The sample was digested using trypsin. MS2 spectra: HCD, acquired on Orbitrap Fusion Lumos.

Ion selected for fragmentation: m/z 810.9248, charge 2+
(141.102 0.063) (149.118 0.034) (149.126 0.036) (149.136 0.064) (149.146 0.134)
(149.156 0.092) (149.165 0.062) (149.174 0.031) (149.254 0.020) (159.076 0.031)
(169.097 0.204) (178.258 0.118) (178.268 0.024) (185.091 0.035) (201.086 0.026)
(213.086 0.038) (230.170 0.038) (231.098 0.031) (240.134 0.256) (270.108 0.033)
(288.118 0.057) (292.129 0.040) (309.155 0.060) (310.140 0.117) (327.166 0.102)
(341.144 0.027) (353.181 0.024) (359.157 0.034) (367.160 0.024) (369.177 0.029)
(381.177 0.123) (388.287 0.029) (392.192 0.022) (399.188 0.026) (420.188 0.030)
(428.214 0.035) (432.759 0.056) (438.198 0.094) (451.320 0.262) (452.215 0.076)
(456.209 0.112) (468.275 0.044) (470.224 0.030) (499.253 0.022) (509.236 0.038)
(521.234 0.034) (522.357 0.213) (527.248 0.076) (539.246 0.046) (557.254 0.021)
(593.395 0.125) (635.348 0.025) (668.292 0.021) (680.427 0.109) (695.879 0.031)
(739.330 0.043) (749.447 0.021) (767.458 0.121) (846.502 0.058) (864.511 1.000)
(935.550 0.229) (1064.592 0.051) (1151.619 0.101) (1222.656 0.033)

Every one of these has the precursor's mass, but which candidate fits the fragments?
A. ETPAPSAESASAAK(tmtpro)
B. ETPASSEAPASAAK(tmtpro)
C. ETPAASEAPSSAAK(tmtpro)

It's C: ETPAASEAPSSAAK(tmtpro). Tally of matched b and y ions: 8 for A, 8 for B and 16 for C.

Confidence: 0.99
Labelled peaks:
int. PA-CO	141.10
int. AS	159.08
int. PA	169.10
int. PS	185.09
int. EA	201.09
b2-H2O	213.09
b2	231.10
int. PAA	240.13
int. ASE-H2O	270.11
int. ASE	288.12
b3-H2O	310.14
int. PAAS	327.17
int. AASE	359.16
b4-H2O	381.18
b4	399.19
y1	451.32
b5-H2O	452.22
int. PAASE	456.21
y7(2+)	468.28
b5	470.22
y2	522.36
int. PAASEA	527.25
b6-H2O	539.25
b6	557.25
y3	593.40
b7-H2O	668.29
y4	680.43
y12(2+)	695.88
b8-H2O	739.33
y5-H2O	749.45
y5	767.46
y6-H2O	846.50
y6	864.51
y7	935.55
y8	1064.59
y9	1151.62
y10	1222.66